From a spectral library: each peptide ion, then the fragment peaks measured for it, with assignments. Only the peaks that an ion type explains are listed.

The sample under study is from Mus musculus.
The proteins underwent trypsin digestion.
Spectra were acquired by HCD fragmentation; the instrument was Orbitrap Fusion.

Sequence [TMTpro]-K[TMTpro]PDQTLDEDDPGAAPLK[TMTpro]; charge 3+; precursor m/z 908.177
(226.119 14%) = internal PGA
(297.156 8%) = internal PGAA
(305.216 12%) = whole tag
(331.233 8%) = y(3)++
(341.147 6%) = internal PDQ
(369.264 16%) = b(1)++
(451.322 40%) = y(1)
(475.305 17%) = b(3)++
(479.305 6%) = y(7)++
(564.406 11%) = y(2)
(589.857 14%) = b(5)++
(646.400 8%) = b(6)++
(661.459 100%) = y(3)
(703.913 28%) = b(7)++
(732.497 30%) = y(4)
(737.521 21%) = b(1)
(803.532 7%) = y(5)
(825.947 21%) = b(9)++
(874.458 6%) = b(10)-H2O++
(883.462 61%) = b(10)++
(931.990 7%) = b(11)++
(949.598 9%) = b(3)
(957.609 38%) = y(7)
(960.497 14%) = b(12)++
(987.014 5%) = b(13)-H2O++
(996.020 9%) = b(13)++
(1031.538 10%) = b(14)++
(1765.924 6%) = b(10)
Certainty: almost certain, 99%

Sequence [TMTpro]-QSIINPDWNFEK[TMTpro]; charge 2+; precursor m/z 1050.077
(159.092 16%) = Imm-W
(305.216 52%) = whole tag
(433.278 76%) = b(1)
(451.323 100%) = y(1)
(520.310 56%) = b(2)
(580.365 33%) = y(2)
(605.399 27%) = a(3)
(633.395 64%) = b(3)
(727.439 20%) = y(3)
(746.479 74%) = b(4)
(841.480 26%) = y(4)
(860.521 87%) = b(5)
(1027.560 45%) = y(5)
(1072.600 33%) = b(7)
(1239.639 72%) = y(7)
Certainty: almost certain, 99%

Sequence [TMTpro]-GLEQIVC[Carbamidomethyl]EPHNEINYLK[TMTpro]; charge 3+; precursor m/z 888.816
(305.214 31%) = whole tag
(451.321 64%) = y(1)
(564.408 25%) = y(2)
(604.366 30%) = b(3)
(732.424 100%) = b(4)
(734.383 20%) = b(10)++
(845.511 39%) = b(5)
(855.924 32%) = b(12)++
(944.580 38%) = b(6)
(960.493 28%) = b(14)-H2O++
(1233.652 44%) = b(8)
Certainty: almost certain, 99%

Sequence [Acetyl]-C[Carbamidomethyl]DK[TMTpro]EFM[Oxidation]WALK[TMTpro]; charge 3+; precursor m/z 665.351
(102.055 11%) = Imm-E
(120.081 77%) = Imm-F
(159.092 59%) = Imm-W
(175.054 16%) = a(1)
(203.049 53%) = b(1)
(258.124 8%) = internal WA
(277.120 7%) = internal EF
(295.112 11%) = internal FM[Oxidation]
(305.215 33%) = whole tag
(318.076 13%) = b(2)
(375.695 36%) = b(3)++
(405.163 6%) = internal M[Oxidation]WA
(431.209 6%) = b(4)-H2O++
(440.215 12%) = b(4)++
(451.322 97%) = y(1)
(513.748 8%) = b(5)++
(548.338 17%) = internal DK[TMTpro]
(562.354 10%) = internal K[TMTpro]E
(564.407 100%) = y(2)
(635.444 58%) = y(3)
(677.383 36%) = internal DK[TMTpro]E
(722.384 7%) = a(3)
(750.381 36%) = b(3)
(821.524 35%) = y(4)
(824.450 8%) = internal DK[TMTpro]EF
(851.429 18%) = a(4)
(879.423 93%) = b(4)
(904.558 12%) = y(5)-CH4SO
(998.497 14%) = a(5)
(1026.493 35%) = b(5)
(1109.532 16%) = b(6)-CH4SO
(1173.530 25%) = b(6)
Certainty: almost certain, 99%

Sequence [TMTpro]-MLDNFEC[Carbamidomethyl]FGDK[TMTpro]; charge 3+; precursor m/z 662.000
(102.055 6%) = Imm-E
(120.081 100%) = Imm-F
(205.097 3%) = internal FG
(230.078 3%) = internal DN
(272.070 3%) = internal EC[Carbamidomethyl]-H2O
(277.119 3%) = internal FE
(290.082 2%) = internal EC[Carbamidomethyl]
(305.215 10%) = whole tag
(365.128 3%) = internal C[Carbamidomethyl]FG
(408.261 5%) = a(1)
(436.257 29%) = b(1)
(451.322 38%) = y(1)
(456.734 2%) = y(5)-H2O++
(521.349 3%) = a(2)
(548.333 2%) = y(2)-H2O
(549.341 22%) = b(2)
(566.349 17%) = y(2)
(605.359 3%) = y(3)-H2O
(623.370 64%) = y(3)
(664.368 41%) = b(3)
(750.414 6%) = a(4)
(760.400 2%) = b(4)-H2O
(770.439 21%) = y(4)
(778.410 79%) = b(4)
(897.482 9%) = a(5)
(913.440 2%) = y(5)-NH3
(925.479 18%) = b(5)
(930.470 11%) = y(5)
(1026.528 4%) = a(6)
(1037.496 3%) = b(6)-NH3
(1054.521 23%) = b(6)
(1214.556 3%) = b(7)
Certainty: almost certain, 99%